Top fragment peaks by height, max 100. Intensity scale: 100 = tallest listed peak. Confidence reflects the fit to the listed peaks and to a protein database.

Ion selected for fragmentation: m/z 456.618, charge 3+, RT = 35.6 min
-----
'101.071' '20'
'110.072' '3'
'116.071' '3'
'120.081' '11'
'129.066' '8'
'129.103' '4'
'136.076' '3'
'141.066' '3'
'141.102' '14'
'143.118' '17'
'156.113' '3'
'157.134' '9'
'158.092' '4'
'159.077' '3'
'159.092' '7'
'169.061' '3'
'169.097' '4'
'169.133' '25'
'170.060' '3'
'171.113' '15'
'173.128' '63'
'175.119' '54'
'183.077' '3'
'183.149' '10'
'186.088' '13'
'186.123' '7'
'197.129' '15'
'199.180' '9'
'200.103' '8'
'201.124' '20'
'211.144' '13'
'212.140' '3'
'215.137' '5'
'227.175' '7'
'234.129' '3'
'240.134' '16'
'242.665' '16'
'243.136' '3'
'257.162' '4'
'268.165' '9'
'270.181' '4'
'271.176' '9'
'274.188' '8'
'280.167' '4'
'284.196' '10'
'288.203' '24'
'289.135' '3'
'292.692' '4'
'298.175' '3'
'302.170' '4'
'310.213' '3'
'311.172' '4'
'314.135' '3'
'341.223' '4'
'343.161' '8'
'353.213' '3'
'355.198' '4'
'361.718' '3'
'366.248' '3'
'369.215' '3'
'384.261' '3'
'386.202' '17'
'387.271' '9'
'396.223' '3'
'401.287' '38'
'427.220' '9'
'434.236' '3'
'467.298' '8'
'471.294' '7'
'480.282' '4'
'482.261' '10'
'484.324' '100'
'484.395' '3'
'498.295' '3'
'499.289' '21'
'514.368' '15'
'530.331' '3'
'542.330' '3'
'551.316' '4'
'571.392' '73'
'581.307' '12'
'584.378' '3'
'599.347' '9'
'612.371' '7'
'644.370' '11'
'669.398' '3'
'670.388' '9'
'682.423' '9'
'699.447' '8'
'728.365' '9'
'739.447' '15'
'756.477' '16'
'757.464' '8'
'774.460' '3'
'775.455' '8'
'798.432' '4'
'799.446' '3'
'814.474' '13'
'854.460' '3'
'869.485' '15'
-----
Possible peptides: {"[Carbamidomethyl]-AKELLGQGLLLR": 0.80, "AK[Carbamidomethyl]ELLGQGLLLR": 0.10}
The site of the modification is ambiguous.
Explained peaks under the best match:
ion	m/z
a1	101.071
b2-H2O²⁺	120.081
b1	129.066
y1-NH3	158.092
y1	175.119
b2-NH3	240.134
b2	257.162
y2-NH3	271.176
int(LLG)	284.196
y2	288.203
b5-NH3²⁺	298.175
y3-NH3	384.261
b3	386.202
y3	401.287
a4	471.294
b4-NH3	482.261
b4	499.289
y4	514.368
y5	571.392
a5	584.378
b5	612.371
b6	669.398
y6-NH3	682.423
y6	699.447
y7-NH3	739.447
y7	756.477
b8	854.460

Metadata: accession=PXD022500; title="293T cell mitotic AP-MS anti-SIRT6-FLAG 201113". Organism(s): Homo sapiens. The sample: strain: HEK293T; material: cells; treatment: paclitaxel (mitotic arrest); time: mitosis; medium: DMEM with 10% fetal bovine serum; extract: anti-FLAG immunoprecipitation, in-gel digest. The protein sample was treated with trypsin for digestion. Spectra were recorded on Q Exactive HF using HCD fragmentation.